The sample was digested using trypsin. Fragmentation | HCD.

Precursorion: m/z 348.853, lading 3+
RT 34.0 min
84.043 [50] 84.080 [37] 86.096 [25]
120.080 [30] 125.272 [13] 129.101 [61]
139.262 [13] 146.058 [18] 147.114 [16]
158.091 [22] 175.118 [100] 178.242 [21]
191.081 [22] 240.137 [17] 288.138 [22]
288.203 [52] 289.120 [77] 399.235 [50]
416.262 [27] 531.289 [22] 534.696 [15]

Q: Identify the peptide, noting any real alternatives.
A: KQEQDQIR (high)

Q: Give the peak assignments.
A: imm(E-H2O) = 84.043, imm(K-NH3) = 84.080, imm(L/I) = 86.096, b2-H2O++ = 120.080, y1-NH3+ = 158.091, y1+ = 175.118, b2-NH3+ = 240.137, y2+ = 288.203, y3-NH3+ = 399.235, y3+ = 416.262, y4+ = 531.289

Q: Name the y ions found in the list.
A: y1, y2, y3 and y4.

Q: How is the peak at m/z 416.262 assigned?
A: Assignment for m/z 416.262: y3+, i.e. the last 3 residues (QIR), charge 1+.

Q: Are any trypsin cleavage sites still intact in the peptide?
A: 1, on the C-terminal side of K1.

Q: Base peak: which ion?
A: At m/z 175.118 the ion is y1+, which denotes the last residue (R), charge 1+.